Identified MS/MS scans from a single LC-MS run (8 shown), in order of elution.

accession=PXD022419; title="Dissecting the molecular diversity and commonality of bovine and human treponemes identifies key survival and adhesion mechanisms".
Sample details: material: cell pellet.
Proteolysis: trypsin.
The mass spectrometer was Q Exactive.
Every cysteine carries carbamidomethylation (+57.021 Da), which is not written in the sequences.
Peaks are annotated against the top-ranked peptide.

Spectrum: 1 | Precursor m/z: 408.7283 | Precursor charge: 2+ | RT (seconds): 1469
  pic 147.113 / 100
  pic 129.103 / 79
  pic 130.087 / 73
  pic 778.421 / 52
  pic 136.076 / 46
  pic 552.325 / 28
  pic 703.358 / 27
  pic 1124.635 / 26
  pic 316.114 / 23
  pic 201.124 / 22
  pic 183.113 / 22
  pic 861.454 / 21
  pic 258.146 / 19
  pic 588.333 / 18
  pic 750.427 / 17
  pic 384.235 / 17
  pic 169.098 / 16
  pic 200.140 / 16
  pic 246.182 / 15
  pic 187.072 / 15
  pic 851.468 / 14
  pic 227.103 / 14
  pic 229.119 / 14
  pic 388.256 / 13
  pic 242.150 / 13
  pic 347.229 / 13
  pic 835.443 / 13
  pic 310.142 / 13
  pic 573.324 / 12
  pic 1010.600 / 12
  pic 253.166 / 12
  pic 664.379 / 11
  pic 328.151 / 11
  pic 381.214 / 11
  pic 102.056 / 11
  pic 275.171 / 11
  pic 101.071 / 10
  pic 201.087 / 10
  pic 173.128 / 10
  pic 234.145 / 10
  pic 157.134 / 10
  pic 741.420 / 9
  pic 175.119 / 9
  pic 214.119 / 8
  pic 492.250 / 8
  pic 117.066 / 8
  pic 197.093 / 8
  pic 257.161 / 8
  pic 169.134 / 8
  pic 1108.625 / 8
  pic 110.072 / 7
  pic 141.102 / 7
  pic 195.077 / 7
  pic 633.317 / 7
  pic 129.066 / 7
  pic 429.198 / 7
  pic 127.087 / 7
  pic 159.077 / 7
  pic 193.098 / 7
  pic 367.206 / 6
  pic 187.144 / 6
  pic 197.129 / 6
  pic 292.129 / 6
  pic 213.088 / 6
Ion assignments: 147.11 -> y1, 129.10 -> y1-H2O, 130.09 -> y1-NH3, 703.36 -> y6, 316.11 -> int(DAE), 201.12 -> a2, 258.15 -> y2-NH3, 588.33 -> y5, 229.12 -> b2, 388.26 -> y3, 102.06 -> immonium E, 275.17 -> y2, 101.07 -> immonium Q, 257.16 -> y2-H2O, 429.20 -> b4
Likeliest peptide: LDAELQK
Posterior probability: 99%
Mass error: +3.9 ppm | From protein: PPM-type phosphatase domain-containing protein (HMPREF9195_01703, A0AA87NQ92)

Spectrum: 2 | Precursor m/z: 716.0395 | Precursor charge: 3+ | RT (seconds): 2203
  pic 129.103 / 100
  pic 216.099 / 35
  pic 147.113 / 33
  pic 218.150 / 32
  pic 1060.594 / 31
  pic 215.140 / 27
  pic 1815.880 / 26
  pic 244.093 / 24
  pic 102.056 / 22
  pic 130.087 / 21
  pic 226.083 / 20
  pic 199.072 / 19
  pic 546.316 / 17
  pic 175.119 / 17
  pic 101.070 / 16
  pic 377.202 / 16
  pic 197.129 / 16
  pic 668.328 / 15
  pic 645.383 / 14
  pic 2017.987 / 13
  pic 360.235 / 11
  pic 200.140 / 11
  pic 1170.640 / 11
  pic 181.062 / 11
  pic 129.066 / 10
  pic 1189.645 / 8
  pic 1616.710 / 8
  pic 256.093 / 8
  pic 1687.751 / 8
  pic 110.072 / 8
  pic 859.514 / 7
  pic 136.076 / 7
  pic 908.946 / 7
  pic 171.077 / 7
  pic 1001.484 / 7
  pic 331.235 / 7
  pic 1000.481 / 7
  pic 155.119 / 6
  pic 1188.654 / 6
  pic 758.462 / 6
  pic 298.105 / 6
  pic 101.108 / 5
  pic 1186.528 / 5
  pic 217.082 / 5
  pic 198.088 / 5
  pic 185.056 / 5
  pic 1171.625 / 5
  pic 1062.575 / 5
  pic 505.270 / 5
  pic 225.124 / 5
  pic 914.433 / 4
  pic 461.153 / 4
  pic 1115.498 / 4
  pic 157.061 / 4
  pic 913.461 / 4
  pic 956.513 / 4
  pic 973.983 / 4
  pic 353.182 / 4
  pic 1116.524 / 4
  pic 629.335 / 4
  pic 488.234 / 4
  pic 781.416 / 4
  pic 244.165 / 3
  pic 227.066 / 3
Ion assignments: 129.10 -> y1-H2O, 216.10 -> int(AGS), 147.11 -> y1, 218.15 -> y2, 1815.88 -> b17, 102.06 -> immonium E, 130.09 -> y1-NH3, 101.07 -> immonium Q, 200.14 -> b2, 1001.48 -> y9-H2O, 331.24 -> y3, 101.11 -> a1, 198.09 -> int(AGS-H2O), 461.15 -> int(SEED), 973.98 -> y18²⁺
Likeliest peptide: KAGSSGQLLREEVSEEDIAK
Posterior probability: 90%
Mass error: +2.5 ppm | From protein: Chaperone protein ClpB (clpB, A0AA87TF51)

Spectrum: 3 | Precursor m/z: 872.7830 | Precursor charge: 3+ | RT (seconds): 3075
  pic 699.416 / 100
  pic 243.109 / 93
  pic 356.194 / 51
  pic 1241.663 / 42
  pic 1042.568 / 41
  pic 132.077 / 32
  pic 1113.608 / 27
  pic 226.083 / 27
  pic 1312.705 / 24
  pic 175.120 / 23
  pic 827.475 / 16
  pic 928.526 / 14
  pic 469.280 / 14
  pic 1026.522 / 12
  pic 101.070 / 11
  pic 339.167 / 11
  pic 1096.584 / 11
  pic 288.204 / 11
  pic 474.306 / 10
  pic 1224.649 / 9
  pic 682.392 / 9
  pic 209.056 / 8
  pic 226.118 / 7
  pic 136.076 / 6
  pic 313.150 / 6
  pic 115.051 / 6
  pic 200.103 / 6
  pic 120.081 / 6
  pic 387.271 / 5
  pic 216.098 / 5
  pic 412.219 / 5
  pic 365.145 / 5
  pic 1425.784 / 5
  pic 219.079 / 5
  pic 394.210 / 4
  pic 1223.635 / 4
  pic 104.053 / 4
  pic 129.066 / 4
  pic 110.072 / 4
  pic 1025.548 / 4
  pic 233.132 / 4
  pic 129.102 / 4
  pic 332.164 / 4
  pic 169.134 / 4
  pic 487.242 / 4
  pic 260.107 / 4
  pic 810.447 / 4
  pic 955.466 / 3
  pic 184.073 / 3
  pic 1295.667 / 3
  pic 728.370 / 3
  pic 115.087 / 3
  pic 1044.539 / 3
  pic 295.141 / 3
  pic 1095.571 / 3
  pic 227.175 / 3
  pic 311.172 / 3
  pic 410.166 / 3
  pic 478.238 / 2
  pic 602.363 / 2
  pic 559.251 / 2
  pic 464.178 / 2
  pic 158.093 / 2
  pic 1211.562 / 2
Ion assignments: 699.42 -> y6, 243.11 -> b2, 356.19 -> b3, 1241.66 -> y11, 1042.57 -> y9, 1113.61 -> y10, 226.08 -> b2-NH3, 1312.71 -> y12, 175.12 -> y1, 827.48 -> y7, 928.53 -> y8, 469.28 -> b4, 101.07 -> immonium Q, 339.17 -> b3-NH3, 1096.58 -> y10-NH3, 288.20 -> y2, 474.31 -> y4, 1224.65 -> y11-NH3, 682.39 -> y6-NH3, 226.12 -> int(QP), 313.15 -> int(PQS), 200.10 -> int(AQ), 387.27 -> y3, 216.10 -> int(QS), 412.22 -> int(PQSV), 1425.78 -> y13, 219.08 -> int(AM(ox)), 104.05 -> immonium M, 1025.55 -> y9-NH3, 332.16 -> int(AM(ox)L), 260.11 -> int(MQ), 810.45 -> y7-NH3, 955.47 -> b9-H2O, 1295.67 -> y12-NH3, 728.37 -> b6, 295.14 -> int(PQS-H2O), 227.18 -> int(IL), 602.36 -> y5, 158.09 -> y1-NH3
Likeliest peptide: NQILMQSGTAM(ox)LAQANTQPQSVIR
Posterior probability: 98%
Mass error: +4.3 ppm | From protein: Flagellin (HMPREF9195_00385, A0AA87NND2)

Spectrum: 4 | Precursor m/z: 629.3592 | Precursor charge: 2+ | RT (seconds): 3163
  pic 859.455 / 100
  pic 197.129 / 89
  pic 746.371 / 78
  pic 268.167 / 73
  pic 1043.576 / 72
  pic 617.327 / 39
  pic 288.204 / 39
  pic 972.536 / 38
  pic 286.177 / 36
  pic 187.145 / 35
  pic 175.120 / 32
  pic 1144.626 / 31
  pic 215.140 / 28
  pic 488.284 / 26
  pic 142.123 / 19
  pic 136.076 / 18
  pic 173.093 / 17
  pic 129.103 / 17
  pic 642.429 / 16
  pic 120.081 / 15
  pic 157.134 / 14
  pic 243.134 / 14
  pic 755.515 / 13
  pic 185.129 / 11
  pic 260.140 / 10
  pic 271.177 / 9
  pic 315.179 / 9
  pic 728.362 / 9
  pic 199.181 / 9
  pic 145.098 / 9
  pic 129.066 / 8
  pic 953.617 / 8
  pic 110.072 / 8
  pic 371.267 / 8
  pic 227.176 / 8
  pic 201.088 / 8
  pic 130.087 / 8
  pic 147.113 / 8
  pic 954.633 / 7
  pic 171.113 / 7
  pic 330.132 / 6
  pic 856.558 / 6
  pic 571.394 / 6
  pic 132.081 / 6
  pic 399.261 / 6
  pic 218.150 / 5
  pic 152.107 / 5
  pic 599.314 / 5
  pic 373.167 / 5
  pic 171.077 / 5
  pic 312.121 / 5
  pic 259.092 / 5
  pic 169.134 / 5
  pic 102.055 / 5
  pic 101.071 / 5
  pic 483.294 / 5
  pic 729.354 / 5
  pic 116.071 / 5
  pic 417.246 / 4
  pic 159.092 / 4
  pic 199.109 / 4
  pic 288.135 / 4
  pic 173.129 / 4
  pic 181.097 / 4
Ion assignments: 859.46 -> y7, 197.13 -> b2-H2O, 746.37 -> y6, 268.17 -> b3-H2O, 1043.58 -> y9, 617.33 -> y5, 288.20 -> y2, 972.54 -> y8, 286.18 -> b3, 187.15 -> a2, 175.12 -> y1, 1144.63 -> y10, 215.14 -> b2, 488.28 -> y4, 173.09 -> int(TA), 157.13 -> int(AL-CO), 243.13 -> int(LE), 185.13 -> int(AL), 271.18 -> y2-NH3, 728.36 -> y6-H2O, 199.18 -> int(LL-CO), 145.10 -> int(TA-CO), 371.27 -> a4, 227.18 -> int(LL), 201.09 -> int(EA), 330.13 -> int(EEA), 399.26 -> b4, 599.31 -> y5-H2O, 312.12 -> int(EEA-H2O), 259.09 -> int(EE), 102.06 -> immonium E, 417.25 -> y3
Likeliest peptide: ITALLEEAELR
Posterior probability: 99%
Mass error: +4.9 ppm | From protein: Methionine--tRNA ligase (metG, A0AA87NRE7)

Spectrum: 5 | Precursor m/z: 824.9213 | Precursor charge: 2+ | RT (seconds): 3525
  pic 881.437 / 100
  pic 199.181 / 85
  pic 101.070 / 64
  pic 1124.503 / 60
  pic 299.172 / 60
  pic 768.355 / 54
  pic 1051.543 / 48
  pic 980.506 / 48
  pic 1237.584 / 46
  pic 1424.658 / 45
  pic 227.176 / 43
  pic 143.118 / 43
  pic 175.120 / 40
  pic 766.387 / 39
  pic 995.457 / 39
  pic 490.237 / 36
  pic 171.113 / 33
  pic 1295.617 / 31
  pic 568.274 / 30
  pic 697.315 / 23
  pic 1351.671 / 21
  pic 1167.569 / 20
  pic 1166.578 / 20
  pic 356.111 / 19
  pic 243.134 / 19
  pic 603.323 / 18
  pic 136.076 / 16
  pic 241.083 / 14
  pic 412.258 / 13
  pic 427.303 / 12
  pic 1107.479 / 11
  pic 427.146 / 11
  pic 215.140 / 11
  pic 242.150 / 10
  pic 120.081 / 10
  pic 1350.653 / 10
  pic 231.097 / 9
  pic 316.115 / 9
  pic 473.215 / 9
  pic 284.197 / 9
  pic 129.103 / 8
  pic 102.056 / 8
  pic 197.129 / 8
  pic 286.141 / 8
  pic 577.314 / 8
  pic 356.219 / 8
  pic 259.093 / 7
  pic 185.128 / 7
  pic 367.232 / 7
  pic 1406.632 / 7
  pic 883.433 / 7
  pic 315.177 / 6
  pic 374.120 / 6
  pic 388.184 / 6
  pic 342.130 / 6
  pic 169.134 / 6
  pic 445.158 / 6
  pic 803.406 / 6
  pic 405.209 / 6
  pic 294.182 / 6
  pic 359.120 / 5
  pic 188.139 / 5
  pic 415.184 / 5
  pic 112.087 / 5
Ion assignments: 101.07 -> immonium Q, 1124.50 -> y11, 299.17 -> b3, 1237.58 -> y12, 143.12 -> a2, 175.12 -> y1, 766.39 -> y8, 995.46 -> y10, 490.24 -> y6, 171.11 -> b2, 603.32 -> y7, 136.08 -> immonium Y, 412.26 -> b4, 1107.48 -> y11-NH3, 473.22 -> y6-NH3, 102.06 -> immonium E, 359.12 -> int(END), 112.09 -> immonium R-NH3
Likeliest peptide: GLQLLENDYLGGGGSR
Posterior probability: 99%
Mass error: +3.9 ppm | From protein: CRISPR system Cms endoribonuclease Csm3 (HMPREF9195_00771, A0AA87NRD5)
Likely also present: LLEEDAVLAEYTER/2 at m/z 825.92, with 227.18 -> b2, 356.22 -> b3, 405.21 -> y3, 568.27 -> y4, 697.32 -> y5, 768.36 -> y6, 881.44 -> y7, 980.51 -> y8, 1051.54 -> y9, 1166.58 -> y10, 1295.62 -> y11, 1424.66 -> y12

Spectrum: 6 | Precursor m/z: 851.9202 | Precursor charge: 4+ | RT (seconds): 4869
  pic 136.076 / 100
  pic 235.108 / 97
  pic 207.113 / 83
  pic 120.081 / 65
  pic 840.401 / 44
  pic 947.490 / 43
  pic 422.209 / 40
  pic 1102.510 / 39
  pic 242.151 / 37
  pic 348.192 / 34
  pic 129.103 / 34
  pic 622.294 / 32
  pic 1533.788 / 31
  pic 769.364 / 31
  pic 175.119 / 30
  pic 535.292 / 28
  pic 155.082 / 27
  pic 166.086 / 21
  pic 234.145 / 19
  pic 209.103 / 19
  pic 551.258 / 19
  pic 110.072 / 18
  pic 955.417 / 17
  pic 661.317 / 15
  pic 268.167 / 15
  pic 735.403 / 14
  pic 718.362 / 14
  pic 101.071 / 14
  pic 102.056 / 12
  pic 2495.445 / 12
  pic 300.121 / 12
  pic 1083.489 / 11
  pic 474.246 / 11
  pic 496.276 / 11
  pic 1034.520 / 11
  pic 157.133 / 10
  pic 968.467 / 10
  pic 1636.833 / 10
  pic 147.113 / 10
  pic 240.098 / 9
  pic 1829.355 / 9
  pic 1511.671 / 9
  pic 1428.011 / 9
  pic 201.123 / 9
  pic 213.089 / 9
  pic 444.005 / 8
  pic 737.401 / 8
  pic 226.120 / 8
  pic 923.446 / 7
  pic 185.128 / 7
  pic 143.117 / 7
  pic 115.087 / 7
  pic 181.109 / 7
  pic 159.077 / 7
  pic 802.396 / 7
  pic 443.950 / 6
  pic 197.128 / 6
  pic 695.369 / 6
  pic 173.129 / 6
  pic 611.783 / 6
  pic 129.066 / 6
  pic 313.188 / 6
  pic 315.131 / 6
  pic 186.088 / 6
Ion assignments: 136.08 -> immonium Y, 235.11 -> b2, 207.11 -> a2, 120.08 -> immonium F, 947.49 -> y9, 422.21 -> y4, 348.19 -> b3, 129.10 -> y1-H2O, 535.29 -> y5, 155.08 -> int(PG), 234.15 -> y2, 110.07 -> immonium H, 268.17 -> int(PGL), 735.40 -> y7, 101.07 -> int(AG-CO), 102.06 -> immonium E, 300.12 -> int(SPD), 474.25 -> y9²⁺, 496.28 -> int(PGLID), 1034.52 -> y10, 157.13 -> int(IA-CO), 147.11 -> y1, 201.12 -> int(SI), 213.09 -> int(PD), 226.12 -> int(APG), 185.13 -> int(IA), 159.08 -> int(GT), 173.13 -> int(SI-CO), 129.07 -> int(AG)
Likeliest peptide: AYIAPGLIDTHIHGFAGFGTEDSSPDSILGMSK
Posterior probability: 90%
Mass error: +3.6 ppm | From protein: N-acetylglucosamine-6-phosphate deacetylase (HMPREF9195_01385, A0AA87NU25)

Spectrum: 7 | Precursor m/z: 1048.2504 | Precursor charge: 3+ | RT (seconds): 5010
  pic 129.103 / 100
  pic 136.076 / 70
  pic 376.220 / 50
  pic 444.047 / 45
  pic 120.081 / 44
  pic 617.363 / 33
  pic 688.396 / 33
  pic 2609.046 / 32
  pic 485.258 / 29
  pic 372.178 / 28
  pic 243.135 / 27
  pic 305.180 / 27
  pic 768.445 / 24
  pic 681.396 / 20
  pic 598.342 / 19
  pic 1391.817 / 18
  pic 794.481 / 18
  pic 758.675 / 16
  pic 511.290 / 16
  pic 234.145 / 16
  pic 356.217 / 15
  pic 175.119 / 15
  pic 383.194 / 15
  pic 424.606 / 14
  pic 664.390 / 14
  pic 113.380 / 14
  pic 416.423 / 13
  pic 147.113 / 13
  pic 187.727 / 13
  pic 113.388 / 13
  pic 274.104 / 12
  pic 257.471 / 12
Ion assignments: 129.10 -> y1-H2O, 136.08 -> immonium Y, 376.22 -> y4, 617.36 -> y7, 688.40 -> y8, 485.26 -> b4, 372.18 -> b3, 243.14 -> b2, 305.18 -> y3, 768.45 -> b7, 598.34 -> b5, 1391.82 -> b13, 234.15 -> y2, 356.22 -> int(ELL), 383.19 -> int(PDAV), 147.11 -> y1, 274.10 -> int(GDT)
Likeliest peptide: IEELLLGLKPDAVLVYGDTNSTLAGALAASK
Posterior probability: 90%
Mass error: +3.8 ppm | From protein: UDP-N-acetylglucosamine 2-epimerase (HMPREF9195_00269, A0AA87NU67)

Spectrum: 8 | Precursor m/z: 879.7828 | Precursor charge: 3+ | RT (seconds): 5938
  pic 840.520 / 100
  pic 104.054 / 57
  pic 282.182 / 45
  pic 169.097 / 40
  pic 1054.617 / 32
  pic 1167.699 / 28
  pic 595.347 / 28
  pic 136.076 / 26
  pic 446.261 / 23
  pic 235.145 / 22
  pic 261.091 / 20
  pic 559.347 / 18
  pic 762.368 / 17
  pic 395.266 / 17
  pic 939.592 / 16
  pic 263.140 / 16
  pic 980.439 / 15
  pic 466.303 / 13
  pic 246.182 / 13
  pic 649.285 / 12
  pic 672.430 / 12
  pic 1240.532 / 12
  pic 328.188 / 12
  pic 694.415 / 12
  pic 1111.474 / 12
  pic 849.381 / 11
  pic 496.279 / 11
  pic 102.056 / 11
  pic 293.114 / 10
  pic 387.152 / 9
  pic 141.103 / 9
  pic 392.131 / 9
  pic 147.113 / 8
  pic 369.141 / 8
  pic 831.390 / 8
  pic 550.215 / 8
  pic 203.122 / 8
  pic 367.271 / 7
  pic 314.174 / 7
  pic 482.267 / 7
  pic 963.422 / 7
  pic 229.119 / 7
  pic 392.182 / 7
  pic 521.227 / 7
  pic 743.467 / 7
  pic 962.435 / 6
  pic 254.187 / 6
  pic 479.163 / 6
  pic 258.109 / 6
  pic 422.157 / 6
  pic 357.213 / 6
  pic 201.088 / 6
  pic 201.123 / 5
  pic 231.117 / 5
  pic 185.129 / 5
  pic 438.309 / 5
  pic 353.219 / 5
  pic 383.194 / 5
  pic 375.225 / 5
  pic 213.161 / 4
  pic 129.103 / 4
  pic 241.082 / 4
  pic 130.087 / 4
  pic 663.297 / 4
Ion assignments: 840.52 -> y8, 104.05 -> immonium M, 282.18 -> int(PAI), 169.10 -> int(PA), 1054.62 -> y10, 1167.70 -> y11, 595.35 -> int(PAIIAE), 136.08 -> immonium Y, 446.26 -> y4, 235.15 -> a2, 261.09 -> int(ME), 559.35 -> y5, 762.37 -> b6, 395.27 -> int(PAII), 939.59 -> y9, 263.14 -> b2, 980.44 -> b8, 466.30 -> int(PAIIA), 246.18 -> y2, 649.29 -> b5, 672.43 -> y6, 1240.53 -> b10, 328.19 -> int(VLD), 1111.47 -> b9, 102.06 -> immonium E, 293.11 -> int(YE), 387.15 -> int(EEQ), 141.10 -> int(PA-CO), 392.13 -> int(MME), 147.11 -> y1, 369.14 -> int(EEQ-H2O), 831.39 -> b7-H2O, 550.22 -> int(YEEQ), 203.12 -> int(MV-CO), 314.17 -> int(IAE), 963.42 -> b8-NH3, 229.12 -> int(LD), 392.18 -> b3, 521.23 -> b4, 743.47 -> y7, 962.44 -> b8-H2O, 479.16 -> int(SMME), 258.11 -> int(EQ), 422.16 -> int(YEE), 357.21 -> y3-H2O, 201.09 -> int(AE), 201.12 -> int(IS), 231.12 -> int(MV), 185.13 -> int(AI), 383.19 -> int(DVPA), 375.23 -> y3, 213.16 -> int(VL), 129.10 -> y1-H2O, 130.09 -> y1-NH3
Likeliest peptide: VYEEQISMMEMVLDVPAIIAEVK
Posterior probability: 99%
Mass error: +4.3 ppm | From protein: Glycine/sarcosine/betaine reductase complex component A (HMPREF9195_02118, A0AA87TE84)